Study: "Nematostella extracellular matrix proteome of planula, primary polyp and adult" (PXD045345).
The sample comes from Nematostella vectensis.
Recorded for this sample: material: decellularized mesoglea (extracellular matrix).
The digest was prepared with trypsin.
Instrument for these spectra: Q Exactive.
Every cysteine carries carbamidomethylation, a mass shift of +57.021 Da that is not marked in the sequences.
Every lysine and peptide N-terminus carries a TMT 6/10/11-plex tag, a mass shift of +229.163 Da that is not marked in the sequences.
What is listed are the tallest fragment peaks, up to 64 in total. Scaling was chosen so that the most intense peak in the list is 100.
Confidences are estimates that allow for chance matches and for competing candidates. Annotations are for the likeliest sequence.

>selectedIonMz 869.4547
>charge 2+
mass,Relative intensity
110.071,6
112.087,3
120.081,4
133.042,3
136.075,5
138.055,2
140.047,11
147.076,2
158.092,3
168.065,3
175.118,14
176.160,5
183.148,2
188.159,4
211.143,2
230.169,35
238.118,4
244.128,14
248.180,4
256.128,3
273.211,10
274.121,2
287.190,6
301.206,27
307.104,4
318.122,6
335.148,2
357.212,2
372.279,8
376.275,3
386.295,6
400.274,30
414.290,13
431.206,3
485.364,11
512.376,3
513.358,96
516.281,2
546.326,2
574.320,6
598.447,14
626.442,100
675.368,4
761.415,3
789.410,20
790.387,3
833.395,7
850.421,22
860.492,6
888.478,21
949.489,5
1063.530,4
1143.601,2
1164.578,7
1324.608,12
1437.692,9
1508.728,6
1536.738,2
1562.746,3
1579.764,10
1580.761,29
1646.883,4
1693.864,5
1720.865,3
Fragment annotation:
175.118 → y1
335.148 → y2
850.421 → y7
949.489 → y8
1063.530 → y9
1164.578 → y10
1324.608 → y11
1437.692 → y12
301.206 → b1
414.290 → b2
574.320 → b3
675.368 → b4
789.410 → b5
888.478 → b6
1143.601 → b9
158.092 → y1-NH3
318.122 → y2-NH3
431.206 → y3-NH3
833.395 → y7-NH3
273.211 → a1
386.295 → a2
546.326 → a3
761.415 → a5
238.118 → int(PGT-H2O)
256.128 → int(PGT)
516.281 → int(PGTFL)
112.087 → Imm-R-NH3
120.081 → Imm-F
133.042 → Imm-C(cam)
230.169 → intact tag
Call: AICTNVPGTFLCR (99%)
Molecular formula: C72[13C]4H125N20[15N]O21S2
Mass error: +2.5 ppm
Cleavages seen: 9 of 12
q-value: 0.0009
Protein: EGF-like domain-containing protein (NEMVEDRAFT_v1g80370, A7RGE4)
Organism: Nematostella vectensis
Precursor neutral mass: 1736.895 Da
Termini: one end was not made by the enzyme